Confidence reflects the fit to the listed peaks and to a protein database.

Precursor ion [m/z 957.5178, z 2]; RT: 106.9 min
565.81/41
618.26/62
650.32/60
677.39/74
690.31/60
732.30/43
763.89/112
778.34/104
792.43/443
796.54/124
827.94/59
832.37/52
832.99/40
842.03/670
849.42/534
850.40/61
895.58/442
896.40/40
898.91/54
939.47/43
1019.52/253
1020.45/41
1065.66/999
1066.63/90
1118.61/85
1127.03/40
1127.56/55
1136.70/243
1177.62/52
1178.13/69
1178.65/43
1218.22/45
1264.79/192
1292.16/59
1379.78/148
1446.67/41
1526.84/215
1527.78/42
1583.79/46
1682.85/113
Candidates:
1) [TMTpro]-YASGLVGIAQDFGVNV (99%)
Elemental formula: C81[13C]7H137N19[15N]2O26
Precursor error: -0.5 ppm
Intensity explained: 66%
Measured neutral mass: 1913.021 Da
Identified fragments:
650.32	y6
778.34	y7
796.54	b5
832.37	y8-NH3
849.42	y8
850.40	y8 isotope
895.58	b6
896.40	b6 isotope
1019.52	y10
1020.45	y10 isotope
1065.66	b8
1066.63	b8 isotope
1118.61	y11
1136.70	b9
1264.79	b10
1379.78	b11
1446.67	y15
1526.84	b12
1527.78	b12 isotope
1583.79	b13
1682.85	b14

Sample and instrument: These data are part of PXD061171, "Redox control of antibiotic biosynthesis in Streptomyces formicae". The material is from Streptomyces formicae. The sample: material: whole-cell biomass; medium: SFM agar; time: 5 days growth. Protein cleavage by trypsin. These are CID spectra acquired on Orbitrap Eclipse. MS2 resolution: low (0.5 m/z tolerance).